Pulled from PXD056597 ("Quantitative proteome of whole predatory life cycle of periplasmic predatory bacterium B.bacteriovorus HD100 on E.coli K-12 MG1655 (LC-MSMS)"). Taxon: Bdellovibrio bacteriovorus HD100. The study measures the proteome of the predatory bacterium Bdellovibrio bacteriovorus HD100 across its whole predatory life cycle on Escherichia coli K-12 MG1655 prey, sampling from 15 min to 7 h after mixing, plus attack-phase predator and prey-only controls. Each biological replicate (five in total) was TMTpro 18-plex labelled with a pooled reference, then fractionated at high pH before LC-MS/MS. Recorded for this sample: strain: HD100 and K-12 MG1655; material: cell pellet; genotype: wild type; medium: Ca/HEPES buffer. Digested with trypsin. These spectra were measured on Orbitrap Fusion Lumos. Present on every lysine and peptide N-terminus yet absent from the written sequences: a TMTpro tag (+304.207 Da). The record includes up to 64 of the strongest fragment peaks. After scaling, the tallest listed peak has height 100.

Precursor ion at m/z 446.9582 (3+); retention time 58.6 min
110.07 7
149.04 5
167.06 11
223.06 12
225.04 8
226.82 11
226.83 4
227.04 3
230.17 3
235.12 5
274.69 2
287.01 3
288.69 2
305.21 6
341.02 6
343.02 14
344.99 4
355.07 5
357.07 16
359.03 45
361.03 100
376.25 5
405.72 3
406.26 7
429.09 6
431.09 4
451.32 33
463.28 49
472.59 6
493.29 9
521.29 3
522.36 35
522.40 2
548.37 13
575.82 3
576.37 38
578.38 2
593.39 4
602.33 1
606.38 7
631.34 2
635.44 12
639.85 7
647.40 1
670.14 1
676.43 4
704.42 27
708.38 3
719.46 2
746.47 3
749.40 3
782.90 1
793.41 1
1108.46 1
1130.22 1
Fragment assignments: 305.21 is intact tag, 406.26 is b1, 451.32 is y1, 463.28 is b2, 522.36 is y2, 548.37 is a3, 576.37 is b3, 635.44 is y3, 676.43 is a4, 704.42 is b4, 746.47 is y4-NH3
Best match: TGLQLAK, firm
Chemical formula: C48[13C]14H109N11[15N]4O16
Calculated mass: 1337.8528 Da
Precursor mass error: -0.0 ppm
Backbone bonds with an ion: 6 of 6
Observed mass: 1337.853 Da
Residues whose order the peaks leave open: none